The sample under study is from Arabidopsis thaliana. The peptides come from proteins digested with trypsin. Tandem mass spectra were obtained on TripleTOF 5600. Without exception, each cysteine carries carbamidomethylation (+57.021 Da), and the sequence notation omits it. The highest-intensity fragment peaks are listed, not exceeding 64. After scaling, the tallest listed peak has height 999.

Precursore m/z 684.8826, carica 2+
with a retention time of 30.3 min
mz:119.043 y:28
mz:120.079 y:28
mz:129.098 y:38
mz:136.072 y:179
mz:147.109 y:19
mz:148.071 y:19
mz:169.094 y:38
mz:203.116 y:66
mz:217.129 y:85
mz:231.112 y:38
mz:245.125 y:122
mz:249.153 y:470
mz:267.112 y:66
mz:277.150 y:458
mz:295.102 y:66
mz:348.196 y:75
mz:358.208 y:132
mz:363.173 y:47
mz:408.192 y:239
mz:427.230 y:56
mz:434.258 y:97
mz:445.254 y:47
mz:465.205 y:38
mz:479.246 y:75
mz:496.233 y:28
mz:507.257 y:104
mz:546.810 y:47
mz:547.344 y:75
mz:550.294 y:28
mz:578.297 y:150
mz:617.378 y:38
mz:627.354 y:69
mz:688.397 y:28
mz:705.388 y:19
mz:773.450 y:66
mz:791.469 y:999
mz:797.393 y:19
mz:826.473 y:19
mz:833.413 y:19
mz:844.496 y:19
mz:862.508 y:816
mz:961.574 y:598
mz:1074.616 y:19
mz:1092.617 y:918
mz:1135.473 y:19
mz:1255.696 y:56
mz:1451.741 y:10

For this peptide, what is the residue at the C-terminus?
K, that is, lysine.

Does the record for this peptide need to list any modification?
Negative.

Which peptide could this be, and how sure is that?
{"LYMVAPFLSSLK": "very high"}

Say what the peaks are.
434.26 y4, 547.34 y5, 791.47 y7, 862.51 y8, 961.57 y9, 1092.62 y10, 546.81 y10^2, 1255.70 y11, 277.15 b2, 408.19 b3, 507.26 b4, 578.30 b5, 773.45 y7-H2O, 844.50 y8-H2O, 1074.62 y10-H2O, 120.08 immonium F

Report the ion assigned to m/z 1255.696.
You are looking at y11 at m/z 1255.696, which corresponds to the last 11 residues (YMVAPFLSSLK), charge 1+.

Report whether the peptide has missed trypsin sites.
There are none.

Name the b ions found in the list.
b2, b3, b4 and b5.

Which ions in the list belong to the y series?
y4, y5, y7, y8, y9, y10 and y11.